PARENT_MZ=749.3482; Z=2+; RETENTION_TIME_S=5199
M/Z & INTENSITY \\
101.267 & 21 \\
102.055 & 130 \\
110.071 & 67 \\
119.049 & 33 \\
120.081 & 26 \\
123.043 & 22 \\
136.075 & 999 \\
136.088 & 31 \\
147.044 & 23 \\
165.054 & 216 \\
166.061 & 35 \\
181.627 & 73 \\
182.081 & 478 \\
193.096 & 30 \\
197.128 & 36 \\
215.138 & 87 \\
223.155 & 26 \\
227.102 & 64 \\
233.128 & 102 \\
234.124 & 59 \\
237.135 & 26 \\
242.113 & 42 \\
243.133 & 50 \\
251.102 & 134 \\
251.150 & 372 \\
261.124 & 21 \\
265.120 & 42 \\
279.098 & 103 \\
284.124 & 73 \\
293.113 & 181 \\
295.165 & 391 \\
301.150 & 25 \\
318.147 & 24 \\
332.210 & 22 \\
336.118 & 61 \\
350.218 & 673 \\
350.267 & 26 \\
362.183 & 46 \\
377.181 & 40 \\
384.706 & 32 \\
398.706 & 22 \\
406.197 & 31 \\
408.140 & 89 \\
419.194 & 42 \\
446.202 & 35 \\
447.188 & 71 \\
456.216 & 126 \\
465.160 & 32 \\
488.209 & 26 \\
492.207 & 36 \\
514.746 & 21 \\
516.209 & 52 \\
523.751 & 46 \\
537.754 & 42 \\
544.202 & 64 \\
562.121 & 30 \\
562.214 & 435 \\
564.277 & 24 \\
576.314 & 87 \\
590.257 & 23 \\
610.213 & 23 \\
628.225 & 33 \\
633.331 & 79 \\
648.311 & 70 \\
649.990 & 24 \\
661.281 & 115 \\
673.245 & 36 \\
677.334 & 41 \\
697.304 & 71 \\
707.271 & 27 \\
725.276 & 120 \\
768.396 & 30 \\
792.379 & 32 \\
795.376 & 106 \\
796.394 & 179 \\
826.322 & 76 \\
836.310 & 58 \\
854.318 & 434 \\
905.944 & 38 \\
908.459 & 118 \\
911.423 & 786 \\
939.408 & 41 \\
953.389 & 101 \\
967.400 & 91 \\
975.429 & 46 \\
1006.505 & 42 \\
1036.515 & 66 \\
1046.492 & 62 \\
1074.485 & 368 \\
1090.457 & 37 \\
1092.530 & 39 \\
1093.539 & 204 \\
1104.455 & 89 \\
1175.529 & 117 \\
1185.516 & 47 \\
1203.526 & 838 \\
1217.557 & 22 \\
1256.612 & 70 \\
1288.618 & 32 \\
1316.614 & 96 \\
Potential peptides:
#1 IHVPEGYDYELY - 0.99
Modified residues: none
Bond coverage: 9 of 11
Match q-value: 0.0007
Observed mass: 1496.682 Da
Termini: one end was not made by the enzyme
Residues the ladder does not order: I1-H2, P4-E5
Matched peaks:
182.081 y(1)+ +Y
295.165 y(2)+ +L
251.150 b(2)+ +IH
350.218 b(3)+ +V
576.314 b(5)+ +PE
633.331 b(6)+ +G
796.394 b(7)+ +Y
398.706 b(7)++
911.423 b(8)+ +D
456.216 b(8)++
1074.485 b(9)+ +Y
537.754 b(9)++
1203.526 b(10)+ +E
1316.614 b(11)+ +L
406.197 y(3)-H2O+
332.210 b(3)-H2O+
1185.516 b(10)-H2O+
223.155 a(2)+
1046.492 a(9)+
1175.529 a(10)+
1288.618 a(11)+
197.128 VP internal
215.138 EL-CO internal
227.102 PE internal
237.135 HV internal
243.133 EL internal
251.102 YD-CO internal
265.120 YE-CO internal
279.098 YD internal
284.124 PEG internal
293.113 YE internal
336.118 GYD internal
408.140 DYE internal
447.188 PEGY internal
465.160 EGYD internal
562.214 PEGYD internal
725.276 PEGYDY internal
102.055 immonium E
110.071 immonium H
136.075 immonium Y

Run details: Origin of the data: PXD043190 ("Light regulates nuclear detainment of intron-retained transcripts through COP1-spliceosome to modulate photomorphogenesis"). The sample comes from Arabidopsis thaliana. Sample details: genotype: DCS2 overexpression (YFP tag); treatment: immunoprecipitation bait DCS2 (YFP tag). Proteins were cut into peptides with trypsin. Spectra from Orbitrap Fusion, fragmentation method HCD.